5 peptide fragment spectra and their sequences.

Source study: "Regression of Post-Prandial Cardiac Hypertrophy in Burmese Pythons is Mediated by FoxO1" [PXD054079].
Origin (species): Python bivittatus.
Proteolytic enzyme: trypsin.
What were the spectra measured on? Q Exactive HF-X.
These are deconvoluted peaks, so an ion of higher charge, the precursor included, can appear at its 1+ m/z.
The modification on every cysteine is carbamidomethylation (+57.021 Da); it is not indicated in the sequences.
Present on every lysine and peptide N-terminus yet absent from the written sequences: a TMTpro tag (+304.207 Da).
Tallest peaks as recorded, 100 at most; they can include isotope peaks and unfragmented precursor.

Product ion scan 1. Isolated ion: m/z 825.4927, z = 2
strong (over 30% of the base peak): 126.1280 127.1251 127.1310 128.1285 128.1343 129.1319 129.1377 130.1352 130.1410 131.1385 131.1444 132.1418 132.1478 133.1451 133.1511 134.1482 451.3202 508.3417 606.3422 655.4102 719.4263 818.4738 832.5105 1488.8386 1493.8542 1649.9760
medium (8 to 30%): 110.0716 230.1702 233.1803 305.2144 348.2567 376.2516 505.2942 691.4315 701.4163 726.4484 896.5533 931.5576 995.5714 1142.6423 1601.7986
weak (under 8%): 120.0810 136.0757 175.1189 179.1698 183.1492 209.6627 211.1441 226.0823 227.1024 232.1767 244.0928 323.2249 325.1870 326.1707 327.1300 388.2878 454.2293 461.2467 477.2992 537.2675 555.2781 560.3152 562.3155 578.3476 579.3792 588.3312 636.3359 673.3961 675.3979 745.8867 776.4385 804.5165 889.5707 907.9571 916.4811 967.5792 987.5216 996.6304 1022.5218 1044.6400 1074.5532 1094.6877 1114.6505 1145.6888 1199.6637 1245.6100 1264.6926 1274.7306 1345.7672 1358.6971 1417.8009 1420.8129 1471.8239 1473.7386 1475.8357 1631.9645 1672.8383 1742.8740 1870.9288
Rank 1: AETILYFGK (0.99)
Ion assignments:
128.1285: reporter
129.1377: reporter
127.1251: reporter
128.1343: reporter
134.1482: reporter
131.1385: reporter
1649.9760: precursor
132.1478: reporter
130.1410: reporter
131.1444: reporter
132.1418: reporter
129.1319: reporter
133.1451: reporter
133.1511: reporter
130.1352: reporter
127.1310: reporter
126.1280: reporter
832.5105: b5
719.4263: b4
655.4102: y3
606.3422: b3
508.3417: y2
818.4738: y4
451.3202: y1
995.5714: b6
931.5576: y5
505.2942: b2
376.2516: b1
305.2144: intact tag
1142.6423: b7
691.4315: a4
701.4163: b4-H2O
348.2567: a1
1044.6400: y6
1145.6888: y7
967.5792: a6
120.0810: imm(F)
1274.7306: y8
136.0757: imm(Y)
588.3312: b3-H2O
578.3476: a3
477.2992: a2
804.5165: a5
1199.6637: b8
1114.6505: a7

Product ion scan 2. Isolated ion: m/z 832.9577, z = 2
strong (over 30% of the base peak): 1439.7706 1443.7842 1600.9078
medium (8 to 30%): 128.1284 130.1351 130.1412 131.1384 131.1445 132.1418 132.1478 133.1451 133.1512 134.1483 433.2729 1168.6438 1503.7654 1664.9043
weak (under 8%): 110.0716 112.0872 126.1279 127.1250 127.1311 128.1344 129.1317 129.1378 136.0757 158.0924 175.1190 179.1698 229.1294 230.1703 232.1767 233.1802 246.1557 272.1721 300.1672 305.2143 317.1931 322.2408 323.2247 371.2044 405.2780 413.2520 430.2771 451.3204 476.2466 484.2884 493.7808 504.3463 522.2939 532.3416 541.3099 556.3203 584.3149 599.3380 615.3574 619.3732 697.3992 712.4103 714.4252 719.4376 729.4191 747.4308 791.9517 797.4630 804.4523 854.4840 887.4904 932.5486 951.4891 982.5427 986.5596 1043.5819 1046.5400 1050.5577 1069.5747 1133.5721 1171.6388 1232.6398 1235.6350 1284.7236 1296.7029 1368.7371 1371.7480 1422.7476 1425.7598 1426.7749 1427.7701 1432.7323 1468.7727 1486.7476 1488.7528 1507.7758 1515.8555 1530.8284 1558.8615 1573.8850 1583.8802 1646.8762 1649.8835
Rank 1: QVSQGM[+15.9949]VGQLAAR (0.90)
Ion assignments:
1664.9043: precursor
133.1512: reporter
134.1483: reporter
133.1451: reporter
132.1418: reporter
131.1384: reporter
132.1478: reporter
130.1412: reporter
131.1445: reporter
433.2729: b1
130.1351: reporter
128.1284: reporter
1168.6438: y12-CH4SO
1069.5747: y11-CH4SO
127.1250: reporter
128.1344: reporter
129.1317: reporter
129.1378: reporter
532.3416: b2
127.1311: reporter
175.1190: y1
126.1279: reporter
804.4523: b5
854.4840: y9-CH4SO
887.4904: b6-CH4SO
305.2143: intact tag
619.3732: b3
405.2780: a1
615.3574: y6
714.4252: y7
747.4308: b4
504.3463: a2
1133.5721: y11
982.5427: y10-CH4SO
541.3099: y5-NH3
1232.6398: y12
951.4891: b6
1284.7236: b10-CH4SO
317.1931: y3
986.5596: b7-CH4SO
300.1672: y3-NH3
1171.6388: b9-CH4SO
719.4376: a4
158.0924: y1-NH3
697.3992: y7-NH3
1043.5819: b8-CH4SO
112.0872: imm(R-NH3)
430.2771: y4
1050.5577: b7
229.1294: y2-NH3
413.2520: y4-NH3
797.4630: y8-CH4SO
246.1557: y2
729.4191: b4-H2O
1235.6350: b9
1046.5400: y10

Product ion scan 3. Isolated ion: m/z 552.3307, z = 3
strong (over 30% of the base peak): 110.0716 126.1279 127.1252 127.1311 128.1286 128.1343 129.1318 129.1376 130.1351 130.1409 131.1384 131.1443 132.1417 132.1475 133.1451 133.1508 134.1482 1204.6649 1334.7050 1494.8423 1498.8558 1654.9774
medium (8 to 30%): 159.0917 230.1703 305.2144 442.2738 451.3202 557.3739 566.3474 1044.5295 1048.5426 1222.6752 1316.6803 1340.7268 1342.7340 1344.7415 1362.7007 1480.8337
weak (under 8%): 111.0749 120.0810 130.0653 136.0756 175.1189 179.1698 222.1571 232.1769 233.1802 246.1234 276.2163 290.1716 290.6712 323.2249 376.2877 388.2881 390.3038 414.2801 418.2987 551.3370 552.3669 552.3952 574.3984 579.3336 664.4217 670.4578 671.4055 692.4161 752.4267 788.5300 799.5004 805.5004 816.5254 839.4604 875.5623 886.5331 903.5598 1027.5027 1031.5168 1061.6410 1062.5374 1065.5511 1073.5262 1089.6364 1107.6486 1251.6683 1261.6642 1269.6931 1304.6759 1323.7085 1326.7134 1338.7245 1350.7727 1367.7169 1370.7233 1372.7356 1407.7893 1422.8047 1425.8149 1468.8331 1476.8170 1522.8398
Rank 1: LRLESWDK (0.99)
Ion assignments:
133.1451: reporter
132.1417: reporter
134.1482: reporter
129.1318: reporter
131.1384: reporter
130.1351: reporter
131.1443: reporter
129.1376: reporter
132.1475: reporter
133.1508: reporter
128.1343: reporter
128.1286: reporter
130.1409: reporter
126.1279: reporter
127.1311: reporter
1654.9774: precursor
127.1252: reporter
1204.6649: b7
451.3202: y1
566.3474: y2
159.0917: imm(W)
305.2144: intact tag
557.3739: b2-NH3
816.5254: b4
670.4578: b3-NH3
418.2987: b1
799.5004: b4-NH3
574.3984: b2
839.4604: y4
1061.6410: a6
788.5300: a4
390.3038: a1
886.5331: b5-NH3
752.4267: y3
1089.6364: b6
875.5623: a5
903.5598: b5

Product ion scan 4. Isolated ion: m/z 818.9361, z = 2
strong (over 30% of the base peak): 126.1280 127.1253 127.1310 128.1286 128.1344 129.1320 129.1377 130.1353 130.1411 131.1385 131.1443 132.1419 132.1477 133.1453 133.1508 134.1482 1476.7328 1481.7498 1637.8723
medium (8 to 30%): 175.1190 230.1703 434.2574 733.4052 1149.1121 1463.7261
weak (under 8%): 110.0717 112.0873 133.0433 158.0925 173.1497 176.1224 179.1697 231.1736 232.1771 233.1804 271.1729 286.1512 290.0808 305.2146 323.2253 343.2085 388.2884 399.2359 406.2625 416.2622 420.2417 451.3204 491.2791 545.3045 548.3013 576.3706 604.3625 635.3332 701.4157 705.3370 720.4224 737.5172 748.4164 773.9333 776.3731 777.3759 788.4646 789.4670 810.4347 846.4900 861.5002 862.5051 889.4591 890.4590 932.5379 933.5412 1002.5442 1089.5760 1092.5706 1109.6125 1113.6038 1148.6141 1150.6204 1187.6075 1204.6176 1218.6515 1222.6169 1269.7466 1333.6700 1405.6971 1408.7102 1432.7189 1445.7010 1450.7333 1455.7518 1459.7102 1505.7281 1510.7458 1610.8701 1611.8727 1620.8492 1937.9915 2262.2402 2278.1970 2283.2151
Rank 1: ENSLLACELQR (0.90)
Ion assignments:
134.1482: reporter
133.1508: reporter
132.1477: reporter
133.1453: reporter
131.1385: reporter
130.1411: reporter
132.1419: reporter
128.1344: reporter
129.1377: reporter
127.1253: reporter
131.1443: reporter
128.1286: reporter
130.1353: reporter
129.1320: reporter
127.1310: reporter
126.1280: reporter
175.1190: y1
434.2574: b1
305.2146: intact tag
748.4164: b4
416.2622: y3
635.3332: b3
406.2625: a1
933.5412: b6 isotope
932.5379: b6
286.1512: y2-NH3
1089.5760: y9
861.5002: b5
548.3013: b2
705.3370: y5
158.0925: y1-NH3
1002.5442: y8
720.4224: a4
776.3731: y6
545.3045: y4
176.1224: y1 isotope
112.0873: imm(R-NH3)
133.0433: imm(C(cam))
399.2359: y3-NH3
889.4591: y7
1092.5706: b7

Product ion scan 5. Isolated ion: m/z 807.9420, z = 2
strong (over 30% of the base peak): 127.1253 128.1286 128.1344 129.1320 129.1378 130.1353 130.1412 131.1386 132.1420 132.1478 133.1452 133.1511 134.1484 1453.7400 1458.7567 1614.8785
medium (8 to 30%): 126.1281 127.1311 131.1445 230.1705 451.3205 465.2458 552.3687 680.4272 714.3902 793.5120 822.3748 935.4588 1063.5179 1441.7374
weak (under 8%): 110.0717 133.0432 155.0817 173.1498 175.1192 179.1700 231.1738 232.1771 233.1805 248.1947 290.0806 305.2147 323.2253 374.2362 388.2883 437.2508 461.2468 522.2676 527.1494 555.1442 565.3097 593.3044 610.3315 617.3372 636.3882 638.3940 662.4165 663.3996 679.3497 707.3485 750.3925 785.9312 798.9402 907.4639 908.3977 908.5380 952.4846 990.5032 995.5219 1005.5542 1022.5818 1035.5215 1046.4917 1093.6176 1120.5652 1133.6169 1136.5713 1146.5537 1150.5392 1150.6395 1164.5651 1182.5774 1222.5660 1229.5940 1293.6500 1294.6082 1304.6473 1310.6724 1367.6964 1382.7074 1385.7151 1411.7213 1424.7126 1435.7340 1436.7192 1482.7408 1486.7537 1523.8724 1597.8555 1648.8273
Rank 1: CGANDLQTK (0.99)
Ion assignments:
1614.8785: precursor
132.1478: reporter
128.1286: reporter
129.1378: reporter
134.1484: reporter
128.1344: reporter
127.1253: reporter
130.1412: reporter
131.1386: reporter
133.1452: reporter
133.1511: reporter
132.1420: reporter
129.1320: reporter
130.1353: reporter
131.1445: reporter
822.3748: b5
127.1311: reporter
126.1281: reporter
793.5120: y4
552.3687: y2
1063.5179: b7
451.3205: y1
935.4588: b6
465.2458: b1
680.4272: y3
305.2147: intact tag
1150.6395: y8
593.3044: b3
707.3485: b4
1164.5651: b8
1022.5818: y6
908.5380: y5
522.2676: b2
565.3097: a3
437.2508: a1
798.9402: precursor-H2O++
133.0432: imm(C(cam))
663.3996: y3-NH3
1035.5215: a7
1146.5537: b8-H2O
1093.6176: y7
907.4639: a6
662.4165: y3-H2O
1133.6169: y8-NH3
1046.4917: b7-NH3
679.3497: a4
1005.5542: y6-NH3
1136.5713: a8